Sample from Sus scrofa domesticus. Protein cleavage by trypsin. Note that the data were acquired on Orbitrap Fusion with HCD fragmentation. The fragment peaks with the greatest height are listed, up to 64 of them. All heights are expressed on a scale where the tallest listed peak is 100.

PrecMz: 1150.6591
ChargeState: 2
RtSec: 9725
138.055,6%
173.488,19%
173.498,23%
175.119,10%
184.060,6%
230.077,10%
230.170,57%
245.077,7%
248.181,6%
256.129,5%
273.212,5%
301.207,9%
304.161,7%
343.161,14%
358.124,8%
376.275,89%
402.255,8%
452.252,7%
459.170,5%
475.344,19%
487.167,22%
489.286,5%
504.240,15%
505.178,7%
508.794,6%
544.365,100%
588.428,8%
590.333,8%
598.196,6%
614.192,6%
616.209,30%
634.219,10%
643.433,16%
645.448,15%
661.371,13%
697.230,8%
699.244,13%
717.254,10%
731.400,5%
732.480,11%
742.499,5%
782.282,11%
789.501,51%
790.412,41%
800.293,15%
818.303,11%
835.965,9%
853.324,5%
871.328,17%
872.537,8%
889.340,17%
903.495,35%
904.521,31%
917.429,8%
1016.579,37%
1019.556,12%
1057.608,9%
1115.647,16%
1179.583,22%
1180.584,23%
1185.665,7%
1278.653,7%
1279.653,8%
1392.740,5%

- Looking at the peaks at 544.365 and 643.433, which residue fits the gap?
  It works out to 99.068, which fits valine (V) (residue mass 99.068).

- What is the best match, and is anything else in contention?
  #1 [TMT6plex]-ATSTAELLVQGEEVVPAK[TMT6plex] | 99%

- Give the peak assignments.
  y1 at 376.275 | y3 at 544.365 | y4 at 643.433 | y5 at 742.499 | y8 at 1057.608 | y9 at 1185.665 | b1 at 301.207 | b2 at 402.255 | b3 at 489.286 | b4 at 590.333 | b5 at 661.371 | b6 at 790.412 | b7 at 903.495 | b8 at 1016.579 | b9 at 1115.647 | a1 at 273.212 | cleaved tag at 230.170

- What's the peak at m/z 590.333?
  That peak, m/z 590.333, is b4: the first 4 residues (ATST), charge 1+.

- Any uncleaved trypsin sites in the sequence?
  Zero missed sites.

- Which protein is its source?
  Titin (A0A8D0P1X1), residues 185 to 202 (shared; other genes: 38).

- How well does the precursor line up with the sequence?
  The error is -0.2 ppm, given a calculated m/z of 1150.6593.